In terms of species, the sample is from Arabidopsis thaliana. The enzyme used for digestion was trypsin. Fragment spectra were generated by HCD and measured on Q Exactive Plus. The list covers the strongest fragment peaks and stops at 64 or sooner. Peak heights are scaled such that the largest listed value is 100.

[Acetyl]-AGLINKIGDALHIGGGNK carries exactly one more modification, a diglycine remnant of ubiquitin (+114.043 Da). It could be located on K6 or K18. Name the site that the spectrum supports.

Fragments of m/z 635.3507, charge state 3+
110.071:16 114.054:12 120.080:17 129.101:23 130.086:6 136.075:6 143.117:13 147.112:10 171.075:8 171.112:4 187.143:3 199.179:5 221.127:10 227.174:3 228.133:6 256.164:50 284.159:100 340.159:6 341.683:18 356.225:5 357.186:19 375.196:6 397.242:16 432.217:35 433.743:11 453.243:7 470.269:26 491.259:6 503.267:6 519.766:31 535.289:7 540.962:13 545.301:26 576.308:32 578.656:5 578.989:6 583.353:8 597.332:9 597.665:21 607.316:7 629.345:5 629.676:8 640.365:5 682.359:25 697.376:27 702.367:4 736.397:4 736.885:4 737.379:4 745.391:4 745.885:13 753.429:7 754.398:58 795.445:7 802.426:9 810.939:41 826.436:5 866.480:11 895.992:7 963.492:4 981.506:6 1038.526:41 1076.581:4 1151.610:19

Fits K6, not K18: y11²⁺ at 519.766, y12²⁺ at 576.308 and y11 at 1038.526. The modified site is K6, giving [Acetyl]-AGLINK[GG]IGDALHIGGGNK.

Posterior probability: 0.99
Assignments: 110.071 imm H; 114.054 b1; 129.101 y1-H2O; 130.086 y1-NH3; 143.117 internal-GL-CO; 147.112 y1; 171.075 b2; 171.112 internal-GL; 199.179 internal-LI-CO; 227.174 internal-LI; 228.133 internal-IN; 256.164 a3; 284.159 b3; 341.683 y7²⁺; 356.225 internal-K[GG]I; 357.186 y4-H2O; 375.196 y4; 397.242 b4; 432.217 y5; 433.743 y9²⁺; 470.269 internal-INK[GG]; 491.259 y10²⁺; 519.766 y11²⁺; 540.962 y15³⁺; 545.301 y6; 576.308 y12²⁺; 578.656 y16³⁺; 578.989 y16³⁺ isotope; 583.353 internal-LINK[GG]; 597.665 y17³⁺; 629.345 p-H2O³⁺; 629.676 p-NH3³⁺; 682.359 y7; 697.376 y13²⁺; 736.397 b6-NH3; 745.391 y14-H2O²⁺; 745.885 y14-NH3²⁺; 754.398 y14²⁺; 795.445 y8; 802.426 y15-NH3²⁺; 810.939 y15²⁺; 866.480 y9; 895.992 y17²⁺; 963.492 y10-H2O; 981.506 y10; 1038.526 y11; 1151.610 y12